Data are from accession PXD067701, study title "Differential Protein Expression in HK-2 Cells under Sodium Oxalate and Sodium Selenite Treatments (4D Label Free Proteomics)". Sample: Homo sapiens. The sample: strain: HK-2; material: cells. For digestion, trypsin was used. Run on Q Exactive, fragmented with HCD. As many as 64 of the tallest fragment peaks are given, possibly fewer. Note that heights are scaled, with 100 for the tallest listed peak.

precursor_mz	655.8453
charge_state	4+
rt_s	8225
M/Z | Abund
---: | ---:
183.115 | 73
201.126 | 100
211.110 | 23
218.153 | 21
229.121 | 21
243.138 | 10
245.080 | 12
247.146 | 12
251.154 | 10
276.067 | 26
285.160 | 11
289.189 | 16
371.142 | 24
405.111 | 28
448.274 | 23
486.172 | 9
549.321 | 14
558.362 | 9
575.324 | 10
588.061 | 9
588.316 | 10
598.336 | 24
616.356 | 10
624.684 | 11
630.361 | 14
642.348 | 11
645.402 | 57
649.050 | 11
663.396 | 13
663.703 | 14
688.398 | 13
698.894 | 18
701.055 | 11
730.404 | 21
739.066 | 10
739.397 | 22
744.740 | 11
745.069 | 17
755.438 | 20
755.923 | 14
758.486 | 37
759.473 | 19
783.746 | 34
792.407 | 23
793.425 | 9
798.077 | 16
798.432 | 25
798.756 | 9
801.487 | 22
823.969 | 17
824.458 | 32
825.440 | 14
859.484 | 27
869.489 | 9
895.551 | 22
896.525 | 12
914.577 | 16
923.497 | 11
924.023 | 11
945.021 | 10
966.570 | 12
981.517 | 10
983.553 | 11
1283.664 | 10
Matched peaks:
218.153,y2 +AK
289.189,y3 +A
558.362,y6 +GLV
645.402,y7 +S
758.486,y8 +I
895.551,y9 +H
448.274,y9++
966.570,y10 +A
549.321,y11++ +M
1283.664,y13 +AD
642.348,y13++
698.894,y14++ +L
755.438,y15++ +L
823.969,y16++ +H
859.484,y17++ +A
945.021,y18++ +K[Carbamyl]
630.361,y18+++
744.740,y21+++ +DEV
798.077,y22+++ +C[Carbamidomethyl]
229.121,b2 +EV
211.110,b2-H2O
371.142,b3-H2O
486.172,b4-H2O
201.126,a2
245.080,internal-DE
251.154,internal-HL
276.067,internal-C[Carbamidomethyl]D
405.111,internal-C[Carbamidomethyl]DE
745.069,y21+++ isotope
Top candidate: EVC[Carbamidomethyl]DEVK[Carbamyl]AHLLADMAHISGLVAAK (prob. 0.90)
Modifications: carbamidomethylation on C3 and carbamylation on K7
Calculated monoisotopic mass: 2619.3149 Da
Precursor error: +14.2 ppm
Explained intensity: 52%
From protein: Serine hydroxymethyltransferase, mitochondrial (SHMT2, P34897)
Location: 239-262